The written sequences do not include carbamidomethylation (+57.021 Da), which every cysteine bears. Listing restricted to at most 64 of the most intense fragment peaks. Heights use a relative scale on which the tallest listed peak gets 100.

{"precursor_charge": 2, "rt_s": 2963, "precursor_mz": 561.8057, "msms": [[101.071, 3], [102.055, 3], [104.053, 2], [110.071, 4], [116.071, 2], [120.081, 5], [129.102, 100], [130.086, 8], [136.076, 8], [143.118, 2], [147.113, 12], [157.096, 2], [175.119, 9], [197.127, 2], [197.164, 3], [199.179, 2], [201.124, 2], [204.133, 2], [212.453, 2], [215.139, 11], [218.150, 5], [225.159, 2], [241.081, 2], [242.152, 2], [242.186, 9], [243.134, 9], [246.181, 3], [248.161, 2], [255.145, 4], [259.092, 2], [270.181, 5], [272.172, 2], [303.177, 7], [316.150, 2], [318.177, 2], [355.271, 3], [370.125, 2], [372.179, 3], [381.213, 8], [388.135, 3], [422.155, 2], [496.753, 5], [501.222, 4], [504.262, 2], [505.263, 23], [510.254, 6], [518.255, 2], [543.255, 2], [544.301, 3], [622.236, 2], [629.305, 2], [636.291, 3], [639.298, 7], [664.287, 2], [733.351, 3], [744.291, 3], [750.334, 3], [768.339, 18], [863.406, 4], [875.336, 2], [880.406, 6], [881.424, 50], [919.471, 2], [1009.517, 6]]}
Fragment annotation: 147.113 -> y1 +K | 218.150 -> y2 +A | 381.213 -> y3 +Y | 510.254 -> y4 +E | 639.298 -> y5 +E | 768.339 -> y6 +E | 881.424 -> y7 +I | 1009.517 -> y8 +K | 505.263 -> y8^2 | 242.186 -> b2 +IK | 355.271 -> b3 +I | 129.102 -> y1-18 | 130.086 -> y1-17 | 201.124 -> y2-17 | 750.334 -> y6-18 | 863.406 -> y7-18 | 496.753 -> y8-17^2 | 225.159 -> b2-17 | 215.139 -> int(IE-28) | 241.081 -> int(EE-18) | 243.134 -> int(IE) | 259.092 -> int(EE) | 370.125 -> int(EEE-18) | 372.179 -> int(IEE) | 388.135 -> int(EEE) | 422.155 -> int(EEY) | 501.222 -> int(IEEE) | 102.055 -> Imm-E | 136.076 -> Imm-Y
Peptide: IKIEEEYAK, probability 99%
Modifications: none; Molecular formula: C51H83N11O17; Share of listed intensity explained: 76%; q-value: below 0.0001; Taxon: Mus musculus; Precursor neutral mass: 1121.597 Da; Order not shown by the fragments: none

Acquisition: organism=Mus musculus. Recorded for this sample: genotype: wild type; material: forebrain; extract: integral membrane fraction (carbonate-extracted); time: adult. The enzyme used for digestion was trypsin.